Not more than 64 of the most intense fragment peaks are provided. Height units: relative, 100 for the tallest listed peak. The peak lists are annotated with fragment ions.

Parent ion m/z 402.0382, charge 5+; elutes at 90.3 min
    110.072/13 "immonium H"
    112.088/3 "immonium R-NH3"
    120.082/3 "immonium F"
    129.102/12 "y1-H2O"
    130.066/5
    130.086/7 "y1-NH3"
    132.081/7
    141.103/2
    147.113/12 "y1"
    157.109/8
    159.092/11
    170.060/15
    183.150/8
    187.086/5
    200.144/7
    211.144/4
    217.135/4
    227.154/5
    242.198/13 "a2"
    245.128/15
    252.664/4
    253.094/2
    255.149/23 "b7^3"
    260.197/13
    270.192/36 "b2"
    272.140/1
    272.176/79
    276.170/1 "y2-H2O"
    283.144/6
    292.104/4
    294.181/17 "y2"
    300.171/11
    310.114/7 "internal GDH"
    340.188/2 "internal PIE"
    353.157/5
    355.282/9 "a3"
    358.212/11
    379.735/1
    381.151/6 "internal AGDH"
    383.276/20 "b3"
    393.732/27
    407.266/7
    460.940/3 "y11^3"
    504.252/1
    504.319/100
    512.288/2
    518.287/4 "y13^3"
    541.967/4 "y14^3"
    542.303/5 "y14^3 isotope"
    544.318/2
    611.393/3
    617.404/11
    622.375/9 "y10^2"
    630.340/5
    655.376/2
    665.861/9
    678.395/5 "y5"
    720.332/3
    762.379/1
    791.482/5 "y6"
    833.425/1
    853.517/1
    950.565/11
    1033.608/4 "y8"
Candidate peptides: {"RLLAGDHPIELLLRDFK": "99%"}
Molecular formula: C92H152N26O24; Calculated mass: 2005.1473 Da; Explained intensity: 35%; Backbone bonds with an ion: 10 of 16; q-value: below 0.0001; Source protein: SPARC-like protein 1 (Sparcl1, P70663); Position in protein: 552-568; Protein's organism: Mus musculus; Neutral mass: 2005.155 Da; Order taken from the database: R1-L2, G5-D6, P8-I9, E10-L11, L13-D15

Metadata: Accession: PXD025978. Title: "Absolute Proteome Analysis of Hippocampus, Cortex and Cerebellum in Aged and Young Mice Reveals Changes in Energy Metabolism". Origin (species): Mus musculus. Sample details: strain: C57BL/10J; extract: SDS lysate, MED FASP LysC and trypsin digest. The proteins underwent trypsin digestion. Recorded with HCD fragmentation (instrument: Q Exactive HF).